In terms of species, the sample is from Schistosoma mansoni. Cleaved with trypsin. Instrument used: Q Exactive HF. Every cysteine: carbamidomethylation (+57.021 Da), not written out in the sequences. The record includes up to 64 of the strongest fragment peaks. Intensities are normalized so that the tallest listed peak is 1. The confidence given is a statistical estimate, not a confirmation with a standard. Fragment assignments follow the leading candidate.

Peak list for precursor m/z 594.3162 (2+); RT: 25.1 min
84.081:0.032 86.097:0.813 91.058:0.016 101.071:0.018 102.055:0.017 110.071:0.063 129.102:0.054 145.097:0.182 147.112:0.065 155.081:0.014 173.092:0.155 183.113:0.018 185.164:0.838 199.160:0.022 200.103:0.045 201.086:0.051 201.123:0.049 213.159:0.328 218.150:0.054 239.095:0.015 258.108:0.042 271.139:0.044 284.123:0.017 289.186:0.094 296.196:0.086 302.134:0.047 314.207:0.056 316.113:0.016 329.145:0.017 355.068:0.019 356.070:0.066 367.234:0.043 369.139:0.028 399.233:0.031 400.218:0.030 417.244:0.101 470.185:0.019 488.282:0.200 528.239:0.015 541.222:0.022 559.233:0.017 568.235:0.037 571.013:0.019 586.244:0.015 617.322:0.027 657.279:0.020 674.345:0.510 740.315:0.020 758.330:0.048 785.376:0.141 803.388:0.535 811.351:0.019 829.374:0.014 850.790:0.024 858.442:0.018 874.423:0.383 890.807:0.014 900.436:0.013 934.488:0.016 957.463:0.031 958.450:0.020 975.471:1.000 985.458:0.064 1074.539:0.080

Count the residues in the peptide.
12 amino acid residues.

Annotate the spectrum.
84.081 is imm. K-17, 86.097 is imm. L/I, 101.071 is imm. Q, 102.055 is imm. E, 129.102 is y1-18, 145.097 is internal TA-28, 147.112 is y1, 155.081 is internal TA-18, 173.092 is internal TA, 185.164 is a2, 200.103 is internal AQ, 201.086 is internal AE, 201.123 is y2-17, 213.159 is b2, 218.150 is y2, 258.108 is internal AEG, 271.139 is internal AQA, 284.123 is internal TAE-18, 289.186 is y3, 296.196 is b3-18, 302.134 is internal TAE, 314.207 is b3, 316.113 is internal EGE, 329.145 is internal EAQ, 367.234 is b4-18, 399.233 is y4-18, 400.218 is y4-17, 417.244 is y4, 488.282 is y5, 617.322 is y6, 674.345 is y7, 785.376 is y8-18, 803.388 is y8, 874.423 is y9, 957.463 is y10-18, 958.450 is y10-17, 975.471 is y10, 1074.539 is y11

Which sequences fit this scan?
1. IVTAEGEAQAAK 0.99

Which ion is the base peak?
The signal at m/z 975.471 corresponds to y10, namely the last 10 residues (TAEGEAQAAK), charge 1+.